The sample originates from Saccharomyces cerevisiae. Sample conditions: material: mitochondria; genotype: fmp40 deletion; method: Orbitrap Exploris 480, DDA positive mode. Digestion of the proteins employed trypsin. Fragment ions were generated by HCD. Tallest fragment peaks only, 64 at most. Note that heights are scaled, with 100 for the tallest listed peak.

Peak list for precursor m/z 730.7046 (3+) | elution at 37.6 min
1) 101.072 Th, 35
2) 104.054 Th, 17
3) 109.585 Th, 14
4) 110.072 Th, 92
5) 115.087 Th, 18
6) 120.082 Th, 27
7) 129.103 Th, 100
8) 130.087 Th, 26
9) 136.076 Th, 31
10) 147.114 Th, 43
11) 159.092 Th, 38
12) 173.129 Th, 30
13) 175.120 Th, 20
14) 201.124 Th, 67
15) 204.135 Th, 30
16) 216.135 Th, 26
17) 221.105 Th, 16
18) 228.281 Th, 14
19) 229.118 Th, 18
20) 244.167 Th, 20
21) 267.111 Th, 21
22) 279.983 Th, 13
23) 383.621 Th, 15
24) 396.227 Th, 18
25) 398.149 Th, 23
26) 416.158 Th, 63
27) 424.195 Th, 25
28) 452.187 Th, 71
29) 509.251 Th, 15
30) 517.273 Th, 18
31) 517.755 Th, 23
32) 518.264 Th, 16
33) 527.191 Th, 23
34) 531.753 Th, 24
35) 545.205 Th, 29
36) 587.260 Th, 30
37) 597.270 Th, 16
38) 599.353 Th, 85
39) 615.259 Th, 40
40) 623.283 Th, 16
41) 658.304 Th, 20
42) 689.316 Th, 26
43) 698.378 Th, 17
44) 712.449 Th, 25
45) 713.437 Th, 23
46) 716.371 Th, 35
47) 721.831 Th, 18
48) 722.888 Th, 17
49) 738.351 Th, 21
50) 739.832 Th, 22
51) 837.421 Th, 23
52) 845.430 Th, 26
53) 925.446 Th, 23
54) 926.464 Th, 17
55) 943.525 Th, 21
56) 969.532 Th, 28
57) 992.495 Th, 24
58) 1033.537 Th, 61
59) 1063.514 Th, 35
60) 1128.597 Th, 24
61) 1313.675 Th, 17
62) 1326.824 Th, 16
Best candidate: SKEHDSLQHWETIPGLQGK (0.99)
Formula: C96H148N28O31; Calculated mass: 2189.0865 Da; Organism: Saccharomyces cerevisiae; Neutral mass: 2189.092 Da; Residues whose order the peaks leave open: S1-K2, E3-D5, S6-Q8, W10-E11, P14-Q17
Identified fragments: y1-H2O 129.103 | immonium H 110.072 | y6 599.353 | y1 147.114 | immonium W 159.092 | immonium Q 101.072 | y2 204.135 | b2 216.135 | b11 2+ 689.316 | y1-NH3 130.087 | y7 712.449 | b9 2+ 531.753 | y10 1128.597 | b8 925.446 | b12 2+ 739.832 | internal-PGLQ 396.227 | b5 597.270